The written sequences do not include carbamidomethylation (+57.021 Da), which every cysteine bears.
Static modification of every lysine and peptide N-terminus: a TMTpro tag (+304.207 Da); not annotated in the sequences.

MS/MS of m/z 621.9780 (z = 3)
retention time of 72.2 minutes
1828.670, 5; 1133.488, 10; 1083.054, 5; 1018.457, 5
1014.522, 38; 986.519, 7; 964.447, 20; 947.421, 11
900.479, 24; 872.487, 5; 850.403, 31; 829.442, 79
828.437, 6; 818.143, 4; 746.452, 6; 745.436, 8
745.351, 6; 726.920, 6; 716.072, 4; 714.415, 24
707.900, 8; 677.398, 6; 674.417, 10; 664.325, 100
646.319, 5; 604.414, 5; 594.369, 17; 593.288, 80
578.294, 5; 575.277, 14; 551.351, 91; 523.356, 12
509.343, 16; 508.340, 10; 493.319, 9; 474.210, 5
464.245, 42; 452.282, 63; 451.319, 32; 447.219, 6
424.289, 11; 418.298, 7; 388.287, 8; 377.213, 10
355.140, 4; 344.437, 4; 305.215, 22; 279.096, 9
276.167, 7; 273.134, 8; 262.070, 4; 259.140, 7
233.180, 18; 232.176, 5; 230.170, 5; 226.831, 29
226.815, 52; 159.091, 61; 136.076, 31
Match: FVYDANWAESTTR (prob. 99%)
Modifications: only the fixed ones
Formula: C78[13C]7H123N19[15N]2O26
Backbone bonds with an ion: 11 of 12
Protein: Organic solvent tolerance protein (ostA, Q6MLA3)
Protein positions: 730-742
Taxon: Bdellovibrio bacteriovorus
Neutral mass: 1862.912 Da
Peak identities:
y2 276.167
y3 377.213
y4 464.245
y5 593.288
y6 664.325
y7 850.403
y8 964.447
b1 452.282
b2 551.351
b3 714.415
b4 829.442
b5 900.479
b6 1014.522
y2-NH3 259.140
y4-NH3 447.219
y5-H2O 575.277
y6-H2O 646.319
y8-NH3 947.421
y8-NH3²⁺ 474.210
y9-NH3 1018.457
y10-NH3 1133.488
a1 424.289
a2 523.356
a5 872.487
a6 986.519
internal-YD 279.096
Y immonium 136.076
W immonium 159.091
whole tag 305.215

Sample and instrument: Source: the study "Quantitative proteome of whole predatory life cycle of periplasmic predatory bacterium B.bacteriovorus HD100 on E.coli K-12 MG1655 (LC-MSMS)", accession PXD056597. The origin of the sample is Bdellovibrio bacteriovorus HD100. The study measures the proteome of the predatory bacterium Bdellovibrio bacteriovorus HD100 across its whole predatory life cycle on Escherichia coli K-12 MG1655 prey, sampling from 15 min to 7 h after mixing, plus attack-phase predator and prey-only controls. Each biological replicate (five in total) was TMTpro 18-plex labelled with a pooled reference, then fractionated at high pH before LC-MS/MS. Sample conditions: strain: HD100 and K-12 MG1655; material: cell pellet; genotype: wild type; medium: Ca/HEPES buffer. Enzymatic digestion was performed using trypsin. The instrument in this experiment was Orbitrap Fusion Lumos.